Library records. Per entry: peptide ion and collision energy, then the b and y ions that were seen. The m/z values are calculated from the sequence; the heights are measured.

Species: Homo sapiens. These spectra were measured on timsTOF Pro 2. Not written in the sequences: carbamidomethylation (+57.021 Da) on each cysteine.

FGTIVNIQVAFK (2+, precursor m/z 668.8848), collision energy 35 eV
294.181	61.5 "y2"
592.345	87.0 "y5"
705.429	43.8 "y6"
745.424	40.2 "b7"
819.472	100.0 "y7"
918.541	55.6 "y8"
1031.625	32.5 "y9"

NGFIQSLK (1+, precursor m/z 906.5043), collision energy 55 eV
260.197	35.4 "y2"
319.140	100.0 "b3"
347.229	38.3 "y3"
432.224	49.1 "b4"
475.287	42.8 "y4"
560.283	40.0 "b5"
588.372	70.3 "y5"
647.315	58.3 "b6"
735.440	41.7 "y6"
760.399	25.7 "b7"
792.461	72.0 "y7"

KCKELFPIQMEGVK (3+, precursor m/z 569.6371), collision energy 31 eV
563.286	28.3 "y5"
638.333	100.0 "b10++"
659.354	61.7 "b5"
691.344	58.3 "y6"
804.428	50.8 "y7"
806.423	35.8 "b6"
901.481	77.5 "y8"
1144.618	18.3 "b9"